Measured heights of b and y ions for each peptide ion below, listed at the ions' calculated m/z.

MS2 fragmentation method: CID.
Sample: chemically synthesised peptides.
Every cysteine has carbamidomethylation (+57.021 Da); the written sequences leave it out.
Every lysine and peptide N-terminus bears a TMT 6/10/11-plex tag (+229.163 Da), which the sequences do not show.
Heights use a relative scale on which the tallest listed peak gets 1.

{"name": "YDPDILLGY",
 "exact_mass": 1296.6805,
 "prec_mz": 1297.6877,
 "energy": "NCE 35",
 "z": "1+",
 "data": [[393.234,0.050,"b1"],[508.260,0.940,"b2"],[605.313,0.010,"b3"],[720.340,0.910,"b4"],[790.435,0.060,"y7"],[833.424,0.510,"b5"],[905.461,0.010,"y8"],[946.508,0.830,"b6"],[1059.592,1.000,"b7"],[1116.614,0.460,"b8"]]}

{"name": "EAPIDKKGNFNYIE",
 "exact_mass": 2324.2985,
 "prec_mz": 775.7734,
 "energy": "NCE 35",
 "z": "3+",
 "data": [[359.213,0.161,"b1"],[430.250,0.161,"b2"],[538.251,0.032,"y4"],[556.839,0.065,"b6++"],[640.387,0.065,"b4"],[735.468,0.129,"b7++"],[755.414,1.000,"b5"],[763.979,0.032,"b8++"],[785.953,0.645,"y9++"],[821.001,0.129,"b9++"],[843.467,0.097,"y10++"],[894.535,0.032,"b10++"],[948.535,0.194,"y12++"],[951.556,0.258,"b11++"],[984.054,0.322,"y13++"],[1033.088,0.226,"b12++"],[1089.630,0.065,"b13++"]]}

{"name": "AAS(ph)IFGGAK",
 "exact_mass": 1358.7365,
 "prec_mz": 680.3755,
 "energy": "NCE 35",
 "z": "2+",
 "data": [[301.207,0.250,"b1"],[372.244,0.390,"b2"],[376.276,0.400,"y1"],[447.313,0.150,"y2"],[504.334,0.280,"y3"],[539.243,0.020,"b3"],[561.356,0.730,"y4"],[652.327,0.100,"b4"],[708.424,0.970,"y5"],[799.395,0.380,"b5"],[821.508,1.000,"y6"],[856.417,0.160,"b6"],[913.438,0.060,"b7"],[984.475,0.200,"b8"],[988.507,0.140,"y7"],[1059.544,0.060,"y8"]]}